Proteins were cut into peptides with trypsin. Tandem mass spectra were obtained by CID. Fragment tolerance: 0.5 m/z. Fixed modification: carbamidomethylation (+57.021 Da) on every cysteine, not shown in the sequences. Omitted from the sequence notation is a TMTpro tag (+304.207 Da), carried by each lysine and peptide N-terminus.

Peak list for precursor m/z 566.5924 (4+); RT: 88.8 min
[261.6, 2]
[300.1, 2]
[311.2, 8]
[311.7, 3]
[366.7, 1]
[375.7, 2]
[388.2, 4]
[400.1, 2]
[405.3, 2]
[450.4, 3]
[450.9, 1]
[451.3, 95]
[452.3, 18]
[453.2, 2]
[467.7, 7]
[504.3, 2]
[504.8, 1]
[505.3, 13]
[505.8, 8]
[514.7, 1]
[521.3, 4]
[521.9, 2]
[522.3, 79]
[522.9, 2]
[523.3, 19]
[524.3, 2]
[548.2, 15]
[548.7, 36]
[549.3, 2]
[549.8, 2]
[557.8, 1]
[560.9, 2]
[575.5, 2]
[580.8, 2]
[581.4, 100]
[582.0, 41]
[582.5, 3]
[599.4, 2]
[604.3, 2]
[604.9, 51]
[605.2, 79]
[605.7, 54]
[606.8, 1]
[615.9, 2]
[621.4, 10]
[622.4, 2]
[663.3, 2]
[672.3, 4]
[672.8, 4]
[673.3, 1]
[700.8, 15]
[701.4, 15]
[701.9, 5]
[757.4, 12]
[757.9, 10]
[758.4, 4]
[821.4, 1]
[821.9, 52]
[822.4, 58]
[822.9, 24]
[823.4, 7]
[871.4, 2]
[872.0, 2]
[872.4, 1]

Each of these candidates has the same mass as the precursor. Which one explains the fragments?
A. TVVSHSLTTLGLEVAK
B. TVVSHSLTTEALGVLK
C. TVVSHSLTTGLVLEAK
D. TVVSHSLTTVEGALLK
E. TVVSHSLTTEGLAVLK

TVVSHSLTTLGLEVAK, option A. Ion matches (b and y): 15 for A, 7 for B, 9 for C, 7 for D and 7 for E.

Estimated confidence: 99%
Interpreted peaks: 261.6 = y2++; 311.2 = y3++; 375.7 = y4++; 451.3 = y1; 452.3 = y1 isotope; 504.3 = y2-H2O; 505.3 = b2; 505.8 = b7-H2O++; 522.3 = y2; 621.4 = y3; 622.4 = y3 isotope; 672.3 = b10++; 701.4 = b11++; 757.4 = b12++; 822.4 = b13++